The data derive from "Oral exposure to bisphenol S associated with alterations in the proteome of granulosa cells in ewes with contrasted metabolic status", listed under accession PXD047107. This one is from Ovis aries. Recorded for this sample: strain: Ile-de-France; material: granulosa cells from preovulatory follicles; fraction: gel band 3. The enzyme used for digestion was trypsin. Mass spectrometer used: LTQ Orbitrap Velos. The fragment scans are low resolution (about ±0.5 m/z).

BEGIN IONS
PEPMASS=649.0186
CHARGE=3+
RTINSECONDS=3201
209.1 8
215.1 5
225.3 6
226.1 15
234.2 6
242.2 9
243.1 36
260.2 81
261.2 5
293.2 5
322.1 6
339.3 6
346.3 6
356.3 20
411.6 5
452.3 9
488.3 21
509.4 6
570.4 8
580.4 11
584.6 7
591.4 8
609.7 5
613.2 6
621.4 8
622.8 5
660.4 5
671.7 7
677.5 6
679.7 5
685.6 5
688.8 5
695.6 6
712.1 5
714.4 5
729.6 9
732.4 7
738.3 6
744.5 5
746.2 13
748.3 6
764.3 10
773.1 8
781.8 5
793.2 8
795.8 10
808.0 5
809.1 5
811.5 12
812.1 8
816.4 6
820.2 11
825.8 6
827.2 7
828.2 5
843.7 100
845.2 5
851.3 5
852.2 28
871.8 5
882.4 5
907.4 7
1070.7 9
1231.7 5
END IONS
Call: NQLVDM[Oxidation]KRLEVDIDIK [confident, 99%]
Modifications: oxidation on M6; Elemental formula: C83H145N23O28S; Calculated mass: 1944.0350 Da; Explained intensity: 52%; Bonds covered: 6 of 15; Order not shown by the fragments: N1-Q2, M6-D12, I13-D14, I15-K16
Peak identities: {"b14 2+": 843.7, "y2": 260.2, "b2": 243.1, "y14 2+": 852.2, "y4": 488.3, "b3": 356.3, "b2-NH3": 226.1, "y12 2+": 746.2, "y13 2+": 795.8, "y2-H2O": 242.2, "b12 2+": 729.6, "b5": 570.4, "a2": 215.1}